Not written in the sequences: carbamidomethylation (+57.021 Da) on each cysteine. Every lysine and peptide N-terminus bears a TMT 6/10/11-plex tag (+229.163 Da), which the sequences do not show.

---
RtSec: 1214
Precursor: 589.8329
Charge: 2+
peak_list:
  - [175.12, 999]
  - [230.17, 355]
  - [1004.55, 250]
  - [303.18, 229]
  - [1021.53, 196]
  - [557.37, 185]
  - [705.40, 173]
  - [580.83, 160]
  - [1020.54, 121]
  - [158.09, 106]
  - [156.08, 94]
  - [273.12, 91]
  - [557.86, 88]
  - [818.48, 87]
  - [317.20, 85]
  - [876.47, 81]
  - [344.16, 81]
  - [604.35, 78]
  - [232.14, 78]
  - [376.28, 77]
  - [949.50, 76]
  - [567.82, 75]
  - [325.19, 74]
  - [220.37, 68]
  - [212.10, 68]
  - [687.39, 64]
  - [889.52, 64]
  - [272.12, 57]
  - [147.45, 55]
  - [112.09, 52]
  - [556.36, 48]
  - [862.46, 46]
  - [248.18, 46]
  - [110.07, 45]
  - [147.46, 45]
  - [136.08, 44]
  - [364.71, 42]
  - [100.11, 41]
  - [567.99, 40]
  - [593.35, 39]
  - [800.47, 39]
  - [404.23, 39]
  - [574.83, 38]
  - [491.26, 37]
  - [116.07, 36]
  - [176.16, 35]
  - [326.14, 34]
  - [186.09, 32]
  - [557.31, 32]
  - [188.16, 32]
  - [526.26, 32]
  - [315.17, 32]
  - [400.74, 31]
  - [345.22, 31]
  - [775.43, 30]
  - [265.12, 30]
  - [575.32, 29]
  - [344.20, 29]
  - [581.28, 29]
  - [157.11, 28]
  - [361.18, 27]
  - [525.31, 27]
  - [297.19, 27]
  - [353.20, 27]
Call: SSSLTIADR, probability 0.99
Theoretical neutral mass: 1177.6506 Da
Error: +0.6 ppm
Intensity explained: 53%
Cleavages seen: 8 of 8
Protein: ABC transporter ATP-binding protein (DQK91_17990, A0A6P1ZBS9)
Location: 134-142
Measured neutral mass: 1177.651 Da
Assignments: 175.12 y1 | 230.17 cleaved tag | 1004.55 b8 | 705.40 b5 | 580.83 precursor-H2O^2 | 158.09 y1-NH3 | 273.12 y2-NH3 | 818.48 b6 | 317.20 b1 | 344.16 y3-NH3 | 604.35 b4 | 687.39 b5-H2O | 889.52 b7 | 112.09 Imm-R-NH3 | 862.46 y8 | 800.47 b6-H2O | 404.23 b2 | 491.26 b3 | 775.43 y7 | 575.32 y5 | 157.11 y1-H2O | 361.18 y3

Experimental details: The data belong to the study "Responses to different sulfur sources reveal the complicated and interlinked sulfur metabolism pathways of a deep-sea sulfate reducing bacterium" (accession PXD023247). Origin (species): Oceanidesulfovibrio marinus. For digestion, trypsin was used. The instrument in this experiment was Q Exactive Plus; ions were fragmented by HCD.